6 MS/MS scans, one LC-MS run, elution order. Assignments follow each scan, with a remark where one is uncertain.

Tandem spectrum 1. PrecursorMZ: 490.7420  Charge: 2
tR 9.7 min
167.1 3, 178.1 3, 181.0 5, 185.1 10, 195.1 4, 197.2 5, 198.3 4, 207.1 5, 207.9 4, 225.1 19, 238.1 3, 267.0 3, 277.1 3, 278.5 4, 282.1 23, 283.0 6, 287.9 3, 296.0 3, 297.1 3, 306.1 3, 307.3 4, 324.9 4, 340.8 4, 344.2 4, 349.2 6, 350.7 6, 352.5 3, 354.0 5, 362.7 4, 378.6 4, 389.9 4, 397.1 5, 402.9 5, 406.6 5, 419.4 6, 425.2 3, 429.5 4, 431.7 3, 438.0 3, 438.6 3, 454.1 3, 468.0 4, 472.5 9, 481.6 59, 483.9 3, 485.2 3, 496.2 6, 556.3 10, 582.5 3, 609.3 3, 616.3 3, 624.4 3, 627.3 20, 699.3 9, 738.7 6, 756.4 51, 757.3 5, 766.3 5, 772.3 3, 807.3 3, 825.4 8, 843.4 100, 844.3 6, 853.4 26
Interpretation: HSEAATAQR(+10.01), confident
Modifications: a heavy SILAC label on R9; Taxon: Homo sapiens
Peaks accounted for:
167.1 3 y1-H2O, 178.1 3 ?, 181.0 5 ?, 185.1 10 y1, 195.1 4 ?, 197.2 5 a2, 198.3 4 ?, 207.1 5 b2-H2O, 207.9 4 ?, 225.1 19 b2, 238.1 3 ?, 267.0 3 ?, 277.1 3 ?, 278.5 4 ?, 282.1 23 ?, 283.0 6 ?, 287.9 3 ?, 296.0 3 ?, 297.1 3 ?, 306.1 3 ?, 307.3 4 ?, 324.9 4 ?, 340.8 4 ?, 344.2 4 ?, 349.2 6 ?, 350.7 6 ?, 352.5 3 ?, 354.0 5 ?, 362.7 4 ?, 378.6 4 ?, 389.9 4 ?, 397.1 5 ?, 402.9 5 ?, 406.6 5 ?, 419.4 6 ?, 425.2 3 b4, 429.5 4 ?, 431.7 3 ?, 438.0 3 ?, 438.6 3 ?, 454.1 3 ?, 468.0 4 ?, 472.5 9 ?, 481.6 59 precursor-H2O++, 483.9 3 ?, 485.2 3 y4, 496.2 6 b5, 556.3 10 y5, 582.5 3 ?, 609.3 3 y6-H2O, 616.3 3 ?, 624.4 3 ?, 627.3 20 y6, 699.3 9 ?, 738.7 6 ?, 756.4 51 y7, 757.3 5 y7 iso1, 766.3 5 ?, 772.3 3 ?, 807.3 3 ?, 825.4 8 y8-H2O, 843.4 100 y8, 844.3 6 y8 iso1, 853.4 26 ?

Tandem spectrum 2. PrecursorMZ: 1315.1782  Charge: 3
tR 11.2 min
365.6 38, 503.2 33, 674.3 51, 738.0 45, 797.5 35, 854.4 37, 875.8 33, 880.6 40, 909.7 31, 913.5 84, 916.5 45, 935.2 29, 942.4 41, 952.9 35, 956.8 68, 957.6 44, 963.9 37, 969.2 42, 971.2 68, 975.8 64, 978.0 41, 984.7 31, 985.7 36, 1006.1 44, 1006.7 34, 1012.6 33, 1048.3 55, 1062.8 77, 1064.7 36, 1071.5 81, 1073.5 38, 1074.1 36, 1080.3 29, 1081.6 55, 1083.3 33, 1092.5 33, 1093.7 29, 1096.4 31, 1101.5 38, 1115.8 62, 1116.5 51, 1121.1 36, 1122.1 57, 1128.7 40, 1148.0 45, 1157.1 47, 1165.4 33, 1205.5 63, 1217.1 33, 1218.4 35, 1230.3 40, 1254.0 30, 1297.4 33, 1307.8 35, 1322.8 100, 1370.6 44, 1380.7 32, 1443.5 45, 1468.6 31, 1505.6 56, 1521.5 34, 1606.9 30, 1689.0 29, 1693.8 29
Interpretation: RAAAKSDDTSDDDFMEEGGEEDGGSDGMGGDGSEFLQR via the M+3 peak, unlikely; RAAAKSDDTSDDDFMEEGGEEDGGSDGMGGDGSEFLQ(+0.98)R via the M+2 peak, unlikely; WELFDQHEESEEEENQNQEEESEDEEDTQSSK via the M+1 peak, unlikely
Peaks accounted for for the first candidate:
365.6 38 ?, 503.2 33 ?, 674.3 51 ?, 738.0 45 ?, 797.5 35 ?, 854.4 37 ?, 875.8 33 ?, 880.6 40 ?, 909.7 31 ?, 913.5 84 ?, 916.5 45 b9, 935.2 29 ?, 942.4 41 ?, 952.9 35 ?, 956.8 68 ?, 957.6 44 ?, 963.9 37 ?, 969.2 42 ?, 971.2 68 ?, 975.8 64 ?, 978.0 41 ?, 984.7 31 ?, 985.7 36 ?, 1006.1 44 ?, 1006.7 34 ?, 1012.6 33 ?, 1048.3 55 ?, 1062.8 77 ?, 1064.7 36 b20++, 1071.5 81 ?, 1073.5 38 ?, 1074.1 36 ?, 1080.3 29 ?, 1081.6 55 ?, 1083.3 33 ?, 1092.5 33 ?, 1093.7 29 ?, 1096.4 31 ?, 1101.5 38 ?, 1115.8 62 ?, 1116.5 51 ?, 1121.1 36 ?, 1122.1 57 ?, 1128.7 40 ?, 1148.0 45 ?, 1157.1 47 ?, 1165.4 33 ?, 1205.5 63 ?, 1217.1 33 ?, 1218.4 35 ?, 1230.3 40 ?, 1254.0 30 ?, 1297.4 33 y25++, 1307.8 35 ?, 1322.8 100 ?, 1370.6 44 ?, 1380.7 32 ?, 1443.5 45 ?, 1468.6 31 ?, 1505.6 56 ?, 1521.5 34 ?, 1606.9 30 ?, 1689.0 29 ?, 1693.8 29 ?

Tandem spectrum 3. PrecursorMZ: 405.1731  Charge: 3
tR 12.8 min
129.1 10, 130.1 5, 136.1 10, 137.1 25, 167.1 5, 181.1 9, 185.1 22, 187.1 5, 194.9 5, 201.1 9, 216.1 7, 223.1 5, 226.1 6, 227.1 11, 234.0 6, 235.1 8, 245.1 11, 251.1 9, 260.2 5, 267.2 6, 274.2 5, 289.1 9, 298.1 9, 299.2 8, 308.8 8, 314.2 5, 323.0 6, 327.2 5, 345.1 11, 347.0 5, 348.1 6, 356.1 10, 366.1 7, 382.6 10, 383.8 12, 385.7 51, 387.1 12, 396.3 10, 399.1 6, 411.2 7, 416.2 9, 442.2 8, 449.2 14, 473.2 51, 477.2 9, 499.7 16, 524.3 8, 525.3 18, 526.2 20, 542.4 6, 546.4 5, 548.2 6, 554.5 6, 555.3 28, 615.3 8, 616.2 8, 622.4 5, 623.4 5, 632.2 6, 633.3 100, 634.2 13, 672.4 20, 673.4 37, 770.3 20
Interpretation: SQDLHC(+57.02)GAC(+57.02)R(+10.01), confident
Modifications: carbamidomethylation on C6, carbamidomethylation on C9 and a heavy SILAC label on R10; Taxon: Homo sapiens
Peaks accounted for:
129.1 10 ?, 130.1 5 ?, 136.1 10 ?, 137.1 25 ?, 167.1 5 y1-H2O, 181.1 9 ?, 185.1 22 y1, 187.1 5 ?, 194.9 5 ?, 201.1 9 ?, 216.1 7 b2, 223.1 5 ?, 226.1 6 ?, 227.1 11 ?, 234.0 6 ?, 235.1 8 ?, 245.1 11 ?, 251.1 9 ?, 260.2 5 ?, 267.2 6 ?, 274.2 5 ?, 289.1 9 ?, 298.1 9 ?, 299.2 8 ?, 308.8 8 ?, 314.2 5 b3-NH3, 323.0 6 ?, 327.2 5 ?, 345.1 11 y2, 347.0 5 ?, 348.1 6 ?, 356.1 10 ?, 366.1 7 ?, 382.6 10 ?, 383.8 12 ?, 385.7 51 y6++, 387.1 12 ?, 396.3 10 ?, 399.1 6 ?, 411.2 7 ?, 416.2 9 y3, 442.2 8 y7++, 449.2 14 ?, 473.2 51 y4, 477.2 9 ?, 499.7 16 y8++, 524.3 8 ?, 525.3 18 ?, 526.2 20 ?, 542.4 6 ?, 546.4 5 ?, 548.2 6 ?, 554.5 6 ?, 555.3 28 ?, 615.3 8 ?, 616.2 8 y5-NH3, 622.4 5 ?, 623.4 5 ?, 632.2 6 ?, 633.3 100 y5, 634.2 13 y5 iso1, 672.4 20 ?, 673.4 37 ?, 770.3 20 y6

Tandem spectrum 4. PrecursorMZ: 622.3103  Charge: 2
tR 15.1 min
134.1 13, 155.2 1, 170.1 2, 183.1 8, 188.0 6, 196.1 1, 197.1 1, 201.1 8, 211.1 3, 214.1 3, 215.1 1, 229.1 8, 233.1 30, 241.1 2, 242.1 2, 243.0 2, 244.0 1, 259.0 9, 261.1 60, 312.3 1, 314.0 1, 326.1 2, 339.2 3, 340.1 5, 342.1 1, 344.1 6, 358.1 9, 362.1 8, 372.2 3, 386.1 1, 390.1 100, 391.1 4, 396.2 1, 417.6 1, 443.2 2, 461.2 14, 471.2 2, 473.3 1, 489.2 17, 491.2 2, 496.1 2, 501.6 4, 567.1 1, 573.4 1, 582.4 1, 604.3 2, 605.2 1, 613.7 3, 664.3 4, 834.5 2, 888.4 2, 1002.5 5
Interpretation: QLPAHDQDPSK(+8.01), possible
Peaks accounted for:
134.1 13 ?, 155.2 1 ?, 170.1 2 ?, 183.1 8 ?, 188.0 6 ?, 196.1 1 ?, 197.1 1 ?, 201.1 8 ?, 211.1 3 ?, 214.1 3 a2, 215.1 1 ?, 229.1 8 ?, 233.1 30 ?, 241.1 2 ?, 242.1 2 ?, 243.0 2 ?, 244.0 1 ?, 259.0 9 ?, 261.1 60 ?, 312.3 1 ?, 314.0 1 ?, 326.1 2 ?, 339.2 3 ?, 340.1 5 ?, 342.1 1 ?, 344.1 6 ?, 358.1 9 ?, 362.1 8 ?, 372.2 3 ?, 386.1 1 ?, 390.1 100 ?, 391.1 4 ?, 396.2 1 ?, 417.6 1 ?, 443.2 2 ?, 461.2 14 ?, 471.2 2 ?, 473.3 1 ?, 489.2 17 ?, 491.2 2 ?, 496.1 2 ?, 501.6 4 ?, 567.1 1 ?, 573.4 1 ?, 582.4 1 ?, 604.3 2 ?, 605.2 1 ?, 613.7 3 ?, 664.3 4 ?, 834.5 2 y7, 888.4 2 ?, 1002.5 5 ?

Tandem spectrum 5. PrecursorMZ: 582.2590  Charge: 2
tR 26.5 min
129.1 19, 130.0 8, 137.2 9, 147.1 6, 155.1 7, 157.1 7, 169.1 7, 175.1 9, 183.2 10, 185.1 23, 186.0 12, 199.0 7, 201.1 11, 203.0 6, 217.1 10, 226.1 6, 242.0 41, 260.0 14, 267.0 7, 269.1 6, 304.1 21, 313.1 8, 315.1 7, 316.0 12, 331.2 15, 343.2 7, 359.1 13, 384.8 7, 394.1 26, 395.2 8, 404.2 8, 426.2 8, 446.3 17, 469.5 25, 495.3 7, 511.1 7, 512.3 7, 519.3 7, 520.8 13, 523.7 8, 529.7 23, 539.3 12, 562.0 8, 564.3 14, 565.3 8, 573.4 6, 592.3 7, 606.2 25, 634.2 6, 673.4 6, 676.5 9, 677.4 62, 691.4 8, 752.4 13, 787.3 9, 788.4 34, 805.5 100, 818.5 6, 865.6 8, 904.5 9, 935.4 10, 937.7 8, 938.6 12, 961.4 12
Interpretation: DSGVQAC(+57.02)FNR(+10.01), confident
Modifications: carbamidomethylation on C7 and a heavy SILAC label on R10; Taxon: Homo sapiens
Peaks accounted for:
129.1 19 ?, 130.0 8 ?, 137.2 9 ?, 147.1 6 ?, 155.1 7 ?, 157.1 7 ?, 169.1 7 ?, 175.1 9 a2, 183.2 10 ?, 185.1 23 y1, 186.0 12 ?, 199.0 7 ?, 201.1 11 ?, 203.0 6 b2, 217.1 10 ?, 226.1 6 ?, 242.0 41 b3-H2O, 260.0 14 b3, 267.0 7 ?, 269.1 6 ?, 304.1 21 ?, 313.1 8 ?, 315.1 7 ?, 316.0 12 ?, 331.2 15 a4, 343.2 7 ?, 359.1 13 b4, 384.8 7 ?, 394.1 26 ?, 395.2 8 ?, 404.2 8 ?, 426.2 8 ?, 446.3 17 y3, 469.5 25 ?, 495.3 7 ?, 511.1 7 ?, 512.3 7 ?, 519.3 7 ?, 520.8 13 ?, 523.7 8 ?, 529.7 23 ?, 539.3 12 ?, 562.0 8 ?, 564.3 14 ?, 565.3 8 ?, 573.4 6 precursor-H2O++, 592.3 7 ?, 606.2 25 y4, 634.2 6 ?, 673.4 6 ?, 676.5 9 ?, 677.4 62 y5, 691.4 8 ?, 752.4 13 ?, 787.3 9 y6-H2O, 788.4 34 y6-NH3, 805.5 100 y6, 818.5 6 ?, 865.6 8 ?, 904.5 9 y7, 935.4 10 ?, 937.7 8 ?, 938.6 12 ?, 961.4 12 y8 or b9-H2O

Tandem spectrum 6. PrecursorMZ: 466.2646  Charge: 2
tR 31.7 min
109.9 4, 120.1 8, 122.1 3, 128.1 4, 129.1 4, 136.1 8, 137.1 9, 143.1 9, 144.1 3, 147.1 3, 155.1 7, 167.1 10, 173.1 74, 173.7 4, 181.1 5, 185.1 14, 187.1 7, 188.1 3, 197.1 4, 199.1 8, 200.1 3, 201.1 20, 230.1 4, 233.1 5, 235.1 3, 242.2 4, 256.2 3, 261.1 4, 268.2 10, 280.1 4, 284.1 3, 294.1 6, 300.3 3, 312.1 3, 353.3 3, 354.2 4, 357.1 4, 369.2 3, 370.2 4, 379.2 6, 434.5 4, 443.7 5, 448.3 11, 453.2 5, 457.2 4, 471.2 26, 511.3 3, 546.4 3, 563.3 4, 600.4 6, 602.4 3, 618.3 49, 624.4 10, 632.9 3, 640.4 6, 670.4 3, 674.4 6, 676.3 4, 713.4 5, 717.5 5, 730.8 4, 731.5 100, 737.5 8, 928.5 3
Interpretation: TVLFTNAR(+10.01), confident
Modifications: a heavy SILAC label on R8; Taxon: Homo sapiens
Peaks accounted for:
109.9 4 ?, 120.1 8 immonium F, 122.1 3 ?, 128.1 4 ?, 129.1 4 ?, 136.1 8 ?, 137.1 9 ?, 143.1 9 ?, 144.1 3 ?, 147.1 3 ?, 155.1 7 ?, 167.1 10 y1-H2O, 173.1 74 a2, 173.7 4 ?, 181.1 5 ?, 185.1 14 y1, 187.1 7 ?, 188.1 3 ?, 197.1 4 ?, 199.1 8 ?, 200.1 3 ?, 201.1 20 b2, 230.1 4 ?, 233.1 5 ?, 235.1 3 ?, 242.2 4 ?, 256.2 3 y2, 261.1 4 ?, 268.2 10 ?, 280.1 4 ?, 284.1 3 ?, 294.1 6 ?, 300.3 3 ?, 312.1 3 ?, 353.3 3 ?, 354.2 4 ?, 357.1 4 ?, 369.2 3 ?, 370.2 4 y3, 379.2 6 ?, 434.5 4 ?, 443.7 5 ?, 448.3 11 ?, 453.2 5 y4-H2O, 457.2 4 ?, 471.2 26 y4, 511.3 3 ?, 546.4 3 ?, 563.3 4 ?, 600.4 6 y5-H2O, 602.4 3 ?, 618.3 49 y5, 624.4 10 ?, 632.9 3 ?, 640.4 6 ?, 670.4 3 ?, 674.4 6 ?, 676.3 4 b6, 713.4 5 y6-H2O, 717.5 5 ?, 730.8 4 ?, 731.5 100 y6, 737.5 8 ?, 928.5 3 ?

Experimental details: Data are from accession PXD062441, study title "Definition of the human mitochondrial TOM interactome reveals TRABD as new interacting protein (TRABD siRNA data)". The sample analysed here came from Homo sapiens. Conditions of this sample: strain: HEK293 Flp-In T-REx; material: whole cell lysate; medium: SILAC DMEM high glucose with 10% dialyzed FBS; time: 72 h after siRNA transfection; silac mix: TRABD siRNA versus non-targeting siRNA. The proteins were cleaved with trypsin. Spectra were recorded on Orbitrap Ascend using HCD fragmentation. The fragment scans are low resolution (about ±0.5 m/z).